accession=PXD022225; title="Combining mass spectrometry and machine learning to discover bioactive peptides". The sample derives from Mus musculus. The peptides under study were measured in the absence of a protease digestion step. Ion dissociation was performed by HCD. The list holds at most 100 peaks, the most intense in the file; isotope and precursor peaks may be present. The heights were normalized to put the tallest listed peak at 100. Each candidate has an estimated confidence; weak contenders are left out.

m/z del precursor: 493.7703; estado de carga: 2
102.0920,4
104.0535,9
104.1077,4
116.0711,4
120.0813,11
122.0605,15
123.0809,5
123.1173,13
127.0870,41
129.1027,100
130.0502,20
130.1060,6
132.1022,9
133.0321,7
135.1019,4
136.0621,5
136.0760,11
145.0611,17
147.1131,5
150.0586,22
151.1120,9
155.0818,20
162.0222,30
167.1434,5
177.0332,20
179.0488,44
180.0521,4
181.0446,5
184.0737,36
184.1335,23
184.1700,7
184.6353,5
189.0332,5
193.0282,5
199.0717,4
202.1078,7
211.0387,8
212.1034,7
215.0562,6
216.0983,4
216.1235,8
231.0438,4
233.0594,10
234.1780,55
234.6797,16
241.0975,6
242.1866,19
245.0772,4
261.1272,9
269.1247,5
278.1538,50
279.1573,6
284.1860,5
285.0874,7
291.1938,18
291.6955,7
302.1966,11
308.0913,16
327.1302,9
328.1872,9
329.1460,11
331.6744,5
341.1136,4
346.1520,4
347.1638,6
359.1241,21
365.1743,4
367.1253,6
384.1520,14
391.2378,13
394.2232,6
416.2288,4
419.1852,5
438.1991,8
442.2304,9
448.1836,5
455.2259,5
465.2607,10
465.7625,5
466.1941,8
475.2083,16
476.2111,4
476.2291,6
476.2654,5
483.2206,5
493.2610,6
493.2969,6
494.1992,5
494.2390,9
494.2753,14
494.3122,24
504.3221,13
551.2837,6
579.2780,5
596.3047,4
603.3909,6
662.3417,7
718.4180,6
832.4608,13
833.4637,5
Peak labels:
104.05,imm. M
127.09,a2
150.06,y1
155.08,b2
261.13,y2-NH3
269.12,b3
278.15,y2
279.16,y2 M+1
302.20,y5^2+
327.13,int(PND)
328.19,int(DVL)
329.15,int(NDV)
367.13,b4-NH3
384.15,b4
391.24,y3
442.23,int(NDVL)
455.23,a5
465.26,y8^2+
465.76,y8^2+ M+1
466.19,b5-NH3
483.22,b5
504.32,y4
579.28,b6-NH3
596.30,b6
603.39,y5
718.42,y6
832.46,y7
833.46,y7 M+1
ID: GPNDVLLKM
Probability correct: 0.99
PTMs: none
Formula: C43H75N11O13S
Calculated monoisotopic mass: 985.5267 Da
Precursor error: -0.6 ppm
Share of listed intensity explained: 28%
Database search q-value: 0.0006
Source protein: Sorbitol dehydrogenase (Sord, Q64442)
Position in protein: 31-39
Taxon: Mus musculus
Measured neutral mass: 985.526 Da
Stretches of unproven order: none